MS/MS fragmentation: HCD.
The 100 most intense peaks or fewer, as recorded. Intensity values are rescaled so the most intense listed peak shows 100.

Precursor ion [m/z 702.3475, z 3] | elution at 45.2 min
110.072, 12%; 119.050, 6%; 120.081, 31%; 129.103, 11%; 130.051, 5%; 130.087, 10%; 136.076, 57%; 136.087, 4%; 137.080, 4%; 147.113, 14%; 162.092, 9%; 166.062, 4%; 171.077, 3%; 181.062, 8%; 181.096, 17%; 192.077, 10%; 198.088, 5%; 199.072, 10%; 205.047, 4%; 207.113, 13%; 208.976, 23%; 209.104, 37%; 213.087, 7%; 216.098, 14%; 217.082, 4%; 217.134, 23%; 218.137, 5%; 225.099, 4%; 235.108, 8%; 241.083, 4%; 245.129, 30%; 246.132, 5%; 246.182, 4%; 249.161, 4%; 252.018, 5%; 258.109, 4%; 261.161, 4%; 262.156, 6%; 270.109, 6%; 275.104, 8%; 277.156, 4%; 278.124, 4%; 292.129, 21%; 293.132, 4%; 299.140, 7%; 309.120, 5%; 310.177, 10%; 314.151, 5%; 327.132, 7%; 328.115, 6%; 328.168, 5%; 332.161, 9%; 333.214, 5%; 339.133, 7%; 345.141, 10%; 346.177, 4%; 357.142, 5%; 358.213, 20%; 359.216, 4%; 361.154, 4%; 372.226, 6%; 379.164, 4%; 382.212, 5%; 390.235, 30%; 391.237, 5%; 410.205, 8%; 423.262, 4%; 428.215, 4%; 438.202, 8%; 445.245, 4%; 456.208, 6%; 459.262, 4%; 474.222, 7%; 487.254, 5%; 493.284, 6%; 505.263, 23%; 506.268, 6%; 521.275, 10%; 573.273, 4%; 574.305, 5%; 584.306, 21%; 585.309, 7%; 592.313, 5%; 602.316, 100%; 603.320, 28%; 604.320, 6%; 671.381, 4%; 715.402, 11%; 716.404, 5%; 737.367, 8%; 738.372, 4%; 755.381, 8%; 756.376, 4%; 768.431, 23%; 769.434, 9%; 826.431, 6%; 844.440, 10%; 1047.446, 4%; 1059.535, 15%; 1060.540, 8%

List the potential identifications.
FSPFLYYQSQELPN[Deamidated]GSVK
Assignment confidence: 0.99
Not ruled out: none found

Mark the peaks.
602.316: y6; 136.076: immonium Y; 120.081: immonium F; 390.235: y4; 245.129: internal PF; 603.320: y6 iso1; 505.263: y5; 217.134: internal PF-CO; 584.306: y6-H2O; 292.129: internal YQ; 358.213: internal PFL; 1059.535: y10; 147.113: y1; 216.098: internal QS; 207.113: a2; 715.402: y7; 129.103: y1-H2O; 844.440: y8; 521.275: internal PFLY; 345.141: internal SQE; 130.087: y1-NH3; 332.161: b3; 737.367: b6-H2O; 1060.540: y10 iso1; 755.381: b6; 235.108: b2; 327.132: internal YY; 299.140: internal YY-CO; 585.309: y6-H2O iso1; 213.087: internal PN[Deamidated]; 506.268: y5 iso1; 372.226: y4-H2O; 270.109: internal PN[Deamidated]G; 456.208: internal PN[Deamidated]GSV; 604.320: y6 iso2; 826.431: y8-H2O; 198.088: internal QS-H2O; 592.313: b5; 716.404: y7 iso1; 314.151: b3-H2O; 391.237: y4 iso1; 246.132: internal PF iso1; 574.305: b5-H2O; 487.254: y5-H2O; 218.137: internal PF-CO iso1; 333.214: y3; 357.142: internal PN[Deamidated]GS; 359.216: internal PFL iso1; 137.080: immonium Y iso1; 249.161: internal LY-CO; 277.156: internal LY; 445.245: internal SPFL; 738.372: b6-H2O iso1; 379.164: internal YQS; 293.132: internal YQ iso1; 258.109: internal QE; 361.154: internal YQS-H2O; 261.161: internal FL; 246.182: y2

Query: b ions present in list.
b2, b3, b5 and b6.

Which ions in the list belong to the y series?
y1, y2, y3, y4, y5, y6, y7, y8 and y10.

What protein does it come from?
Na(+)/H(+) exchange regulatory cofactor NHE-RF3 (PDZK1, Q5T2W1), residues 333 to 350 (not unique: other genes encoding it, 1).

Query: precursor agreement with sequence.
The deviation from the calculated m/z of 702.3457 is +2.5 ppm.